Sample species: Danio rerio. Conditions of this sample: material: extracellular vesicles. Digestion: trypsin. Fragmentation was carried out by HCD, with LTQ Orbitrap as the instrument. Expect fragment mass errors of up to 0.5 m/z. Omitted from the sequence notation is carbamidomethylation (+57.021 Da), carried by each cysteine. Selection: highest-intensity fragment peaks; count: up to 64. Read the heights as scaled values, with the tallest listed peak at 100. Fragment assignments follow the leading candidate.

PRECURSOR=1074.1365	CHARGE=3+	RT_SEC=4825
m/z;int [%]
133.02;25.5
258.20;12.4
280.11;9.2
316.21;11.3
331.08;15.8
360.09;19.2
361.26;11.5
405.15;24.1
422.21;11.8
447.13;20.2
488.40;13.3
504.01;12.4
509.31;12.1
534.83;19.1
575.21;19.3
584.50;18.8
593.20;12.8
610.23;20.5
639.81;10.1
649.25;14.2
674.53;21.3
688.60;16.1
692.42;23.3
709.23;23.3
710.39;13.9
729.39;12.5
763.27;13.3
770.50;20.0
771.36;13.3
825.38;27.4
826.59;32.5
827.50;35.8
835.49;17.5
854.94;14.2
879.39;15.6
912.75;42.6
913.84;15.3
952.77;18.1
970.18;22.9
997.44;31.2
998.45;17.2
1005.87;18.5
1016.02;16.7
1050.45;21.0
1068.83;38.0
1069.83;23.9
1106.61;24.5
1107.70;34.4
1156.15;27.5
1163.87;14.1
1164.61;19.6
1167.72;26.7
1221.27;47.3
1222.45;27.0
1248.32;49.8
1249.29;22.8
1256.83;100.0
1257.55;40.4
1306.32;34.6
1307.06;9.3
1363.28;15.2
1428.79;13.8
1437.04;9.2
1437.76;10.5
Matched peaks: 360.09 is y4, 447.13 is y5, 575.21 is y6, 825.38 is y8, 997.44 is y10, 534.83 is y11++, 584.50 is y12++, 770.50 is y15++, 827.50 is y16++, 912.75 is y18++, 970.18 is y19++, 1163.87 is y22++, 1221.27 is y23++, 1256.83 is y24++, 1306.32 is y25++, 1363.28 is y26++, 1437.04 is y27++, 610.23 is b5, 709.23 is b6, 331.08 is b3-H2O, 593.20 is b5-NH3, 763.27 is b7-NH3, 1050.45 is y11-H2O or y20++, 710.39 is b6 isotope, 998.45 is y10 isotope
Interpretation: TSCFNVANNNCDGLNGWEVAGDHIQSGAGR (confidence 0.99)
Formula: C131H198N44O48S2 | Calculated monoisotopic mass: 3219.3847 Da | Mass error: +0.9 ppm | Share of listed intensity explained: 45% | Bond coverage: 17 of 29 | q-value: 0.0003 | Taxon: Danio rerio | Stretches of unproven order: T1-C3, N9-C11, G13-L14, G16-E18, G21-D22, H23-I24, G27-R30